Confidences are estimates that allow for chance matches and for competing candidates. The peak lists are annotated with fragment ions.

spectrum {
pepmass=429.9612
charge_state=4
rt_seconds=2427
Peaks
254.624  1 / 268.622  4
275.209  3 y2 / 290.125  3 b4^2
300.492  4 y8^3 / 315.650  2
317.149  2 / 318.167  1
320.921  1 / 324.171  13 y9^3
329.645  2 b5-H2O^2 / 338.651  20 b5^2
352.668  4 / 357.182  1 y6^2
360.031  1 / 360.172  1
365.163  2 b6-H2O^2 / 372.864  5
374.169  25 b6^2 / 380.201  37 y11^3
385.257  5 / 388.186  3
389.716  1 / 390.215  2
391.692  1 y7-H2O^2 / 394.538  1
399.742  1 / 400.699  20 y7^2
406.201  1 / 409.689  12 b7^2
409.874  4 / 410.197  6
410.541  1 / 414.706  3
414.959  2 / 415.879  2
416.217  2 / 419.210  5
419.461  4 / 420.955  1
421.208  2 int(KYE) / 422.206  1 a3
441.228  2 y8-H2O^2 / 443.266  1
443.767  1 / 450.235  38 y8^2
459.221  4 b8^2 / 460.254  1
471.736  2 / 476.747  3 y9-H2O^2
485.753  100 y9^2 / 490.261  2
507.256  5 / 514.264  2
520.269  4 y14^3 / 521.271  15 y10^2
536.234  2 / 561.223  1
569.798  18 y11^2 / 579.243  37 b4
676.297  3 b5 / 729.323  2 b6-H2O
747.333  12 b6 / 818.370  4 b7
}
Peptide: [Carbamyl]-DKYEPAAVSEHGDKK, fairly confident, 85%
Cleavages seen: 8 of 14
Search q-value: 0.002
Measured neutral mass: 1715.816 Da
Order taken from the database: K2-E4, E10-D13

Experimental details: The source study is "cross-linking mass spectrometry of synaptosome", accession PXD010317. Sample origin: Mus musculus. Conditions of this sample: run type: fraction series; strain: C57BL/6; material: cerebellum; extract: synaptosome fraction; treatment: DSSO cross-linking; fraction: SCX fraction 18. The digestion used trypsin. The spectra come from LTQ Orbitrap Elite, and fragmentation was by CID.